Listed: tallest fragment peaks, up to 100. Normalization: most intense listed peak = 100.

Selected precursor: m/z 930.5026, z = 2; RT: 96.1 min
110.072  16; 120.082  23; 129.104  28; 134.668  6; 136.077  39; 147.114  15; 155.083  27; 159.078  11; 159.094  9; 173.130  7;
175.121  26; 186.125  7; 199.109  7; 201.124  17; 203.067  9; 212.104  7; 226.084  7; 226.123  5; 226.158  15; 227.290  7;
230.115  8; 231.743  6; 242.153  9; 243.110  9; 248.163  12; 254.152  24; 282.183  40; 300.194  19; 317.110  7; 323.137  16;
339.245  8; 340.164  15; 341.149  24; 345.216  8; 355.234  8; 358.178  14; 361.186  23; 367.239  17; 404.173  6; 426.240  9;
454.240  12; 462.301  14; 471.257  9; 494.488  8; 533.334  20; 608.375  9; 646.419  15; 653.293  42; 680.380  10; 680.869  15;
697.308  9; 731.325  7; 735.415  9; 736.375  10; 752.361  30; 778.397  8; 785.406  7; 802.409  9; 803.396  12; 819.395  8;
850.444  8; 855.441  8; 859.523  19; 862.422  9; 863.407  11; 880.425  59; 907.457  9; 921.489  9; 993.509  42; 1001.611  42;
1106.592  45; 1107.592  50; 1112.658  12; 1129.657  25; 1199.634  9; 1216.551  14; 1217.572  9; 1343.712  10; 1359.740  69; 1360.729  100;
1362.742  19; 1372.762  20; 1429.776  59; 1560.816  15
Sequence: ISVMGGE[Carbamidomethyl]QAANVLATITK - fair, 75%
Precursor neutral mass: 1858.991 Da
Interpreted peaks: y_1-H2O 129.104, y_1 147.114, a_2 173.130, b_2 201.124, y_2 248.163, b_3-H2O 282.183, b_3 300.194, y_4 462.301, y_5 533.334, y_6 646.419, y_8 859.523, p-H2O++ 921.489, y_10 1001.611, y_11 1129.657, y_13 1372.762, y_14 1429.776, y_15 1560.816

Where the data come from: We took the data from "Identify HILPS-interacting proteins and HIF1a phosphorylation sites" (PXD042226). Source organism: Homo sapiens. Experimental condition: material: RNA pull-down eluate; treatment: bait: biotinylated sense HILPS RNA. Digested with trypsin. MS/MS on Q Exactive, fragmentation by HCD.